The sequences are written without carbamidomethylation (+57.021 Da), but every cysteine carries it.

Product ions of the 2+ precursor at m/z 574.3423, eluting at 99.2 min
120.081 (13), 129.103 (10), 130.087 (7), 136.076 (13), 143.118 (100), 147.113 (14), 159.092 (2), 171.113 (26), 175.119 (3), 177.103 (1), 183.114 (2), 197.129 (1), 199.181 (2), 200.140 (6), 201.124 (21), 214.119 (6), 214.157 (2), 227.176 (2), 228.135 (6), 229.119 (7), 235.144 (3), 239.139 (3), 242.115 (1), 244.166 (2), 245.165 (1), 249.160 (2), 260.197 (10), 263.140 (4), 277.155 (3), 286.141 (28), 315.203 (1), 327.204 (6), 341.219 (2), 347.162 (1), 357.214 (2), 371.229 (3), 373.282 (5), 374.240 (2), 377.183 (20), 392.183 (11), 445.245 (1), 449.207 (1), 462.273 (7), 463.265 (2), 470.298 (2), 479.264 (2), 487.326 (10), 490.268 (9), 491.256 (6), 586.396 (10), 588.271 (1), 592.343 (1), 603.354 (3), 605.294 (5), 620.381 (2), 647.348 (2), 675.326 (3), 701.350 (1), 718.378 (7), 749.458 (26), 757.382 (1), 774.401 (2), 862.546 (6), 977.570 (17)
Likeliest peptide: GIDIYVNIIK
Reliability: high
Alternatives: none in contention
Calculated mass: 1146.6649 Da; Cleavages seen: 8 of 9; Precursor neutral mass: 1146.670 Da; Order not fixed by the main ion series: G1-I2
Fragment matches:
- a2, 143.118
- b3, 286.141
- y6, 749.458
- b2, 171.113
- int(ID-CO), 201.124
- int(YVN), 377.183
- y8, 977.570
- y1, 147.113
- Y immonium, 136.076
- int(DIY), 392.183
- y5, 586.396
- y4, 487.326
- y2, 260.197
- y1-H2O, 129.103
- int(IYVN), 490.268
- y1-NH3, 130.087
- int(ID), 229.119
- y7, 862.546
- int(VN), 214.119
- int(VNI), 327.204
- int(NI), 228.135
- int(NI-CO), 200.140
- y3, 373.282
- int(YV), 263.140
- int(YV-CO), 235.144
- int(IY), 277.155
- int(NII), 341.219
- y4-NH3, 470.298
- int(IY-CO), 249.160
- int(II-CO), 199.181
- int(II), 227.176

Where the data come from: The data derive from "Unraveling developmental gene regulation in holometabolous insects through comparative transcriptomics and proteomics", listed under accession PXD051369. Derived from Bombyx mori. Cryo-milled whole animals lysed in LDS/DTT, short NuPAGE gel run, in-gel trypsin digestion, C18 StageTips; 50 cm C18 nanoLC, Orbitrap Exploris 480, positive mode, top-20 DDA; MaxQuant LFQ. Sample conditions: material: whole animal; time: pupa, day 3 post-pupation; stage: pupa. Protein digestion was performed with trypsin. The instrument in this experiment was Orbitrap Exploris 480; ions were fragmented by HCD.